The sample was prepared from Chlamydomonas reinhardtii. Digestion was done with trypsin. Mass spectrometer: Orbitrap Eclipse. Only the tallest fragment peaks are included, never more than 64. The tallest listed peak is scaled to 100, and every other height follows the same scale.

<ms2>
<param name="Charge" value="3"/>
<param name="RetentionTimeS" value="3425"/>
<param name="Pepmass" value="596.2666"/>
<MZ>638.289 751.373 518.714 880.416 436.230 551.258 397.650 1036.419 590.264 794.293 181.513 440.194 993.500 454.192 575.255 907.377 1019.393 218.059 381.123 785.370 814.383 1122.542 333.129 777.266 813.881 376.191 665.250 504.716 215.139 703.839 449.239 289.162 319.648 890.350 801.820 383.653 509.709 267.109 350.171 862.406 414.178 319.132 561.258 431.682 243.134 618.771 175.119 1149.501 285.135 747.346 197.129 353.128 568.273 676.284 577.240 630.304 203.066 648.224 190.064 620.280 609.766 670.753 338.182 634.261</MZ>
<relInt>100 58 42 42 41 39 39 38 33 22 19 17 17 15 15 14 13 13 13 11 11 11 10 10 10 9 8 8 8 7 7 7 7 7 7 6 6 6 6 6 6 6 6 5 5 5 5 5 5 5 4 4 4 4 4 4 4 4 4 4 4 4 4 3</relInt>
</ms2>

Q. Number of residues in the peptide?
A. Residues: 14.

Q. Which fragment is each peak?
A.
m/z 638.289: y5
m/z 751.373: y6
m/z 518.714: b8²⁺
m/z 880.416: y7
m/z 436.230: y3
m/z 551.258: y4
m/z 397.650: b6²⁺
m/z 1036.419: b8
m/z 590.264: prec-H2O³⁺
m/z 794.293: b6
m/z 993.500: y8
m/z 454.192: b7²⁺
m/z 575.255: b9²⁺
m/z 907.377: b7
m/z 218.059: b2
m/z 381.123: b3
m/z 785.370: y12²⁺
m/z 814.383: y13²⁺ 13C
m/z 1122.542: y9
m/z 333.129: b5²⁺
m/z 813.881: y13²⁺
m/z 376.191: y6²⁺
m/z 665.250: b5
m/z 215.139: internal-EI-CO
m/z 703.839: y11²⁺
m/z 289.162: y2
m/z 319.648: y5²⁺
m/z 509.709: b8-H2O²⁺
m/z 267.109: internal-HE
m/z 862.406: y7-H2O
m/z 414.178: internal-FHE
m/z 243.134: internal-EI
m/z 618.771: b10²⁺
m/z 175.119: y1
m/z 1149.501: b9
m/z 285.135: internal-FH
m/z 353.128: a3
m/z 676.284: b11²⁺
m/z 577.240: internal-YFHE
m/z 630.304: y10²⁺
m/z 203.066: internal-SD
m/z 190.064: a2
m/z 620.280: y5-H2O
m/z 609.766: b10-H2O²⁺

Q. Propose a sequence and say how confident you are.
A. C[Carbamidomethyl]GYFHEIELSDFNR - 0.99

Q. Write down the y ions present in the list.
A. y1, y2, y3, y4, y5, y6, y7, y8, y9, y10, y11, y12 and y13.

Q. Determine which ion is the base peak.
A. m/z 638.289 is assigned as y5, that is, the last 5 residues (SDFNR), charge 1+.

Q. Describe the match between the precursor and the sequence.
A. The calculated m/z equals 596.2666; accordingly, the error equals -0.1 ppm.

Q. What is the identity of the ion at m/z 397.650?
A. m/z 397.650 corresponds to b6²⁺, i.e. the first 6 residues (CGYFHE), charge 2+.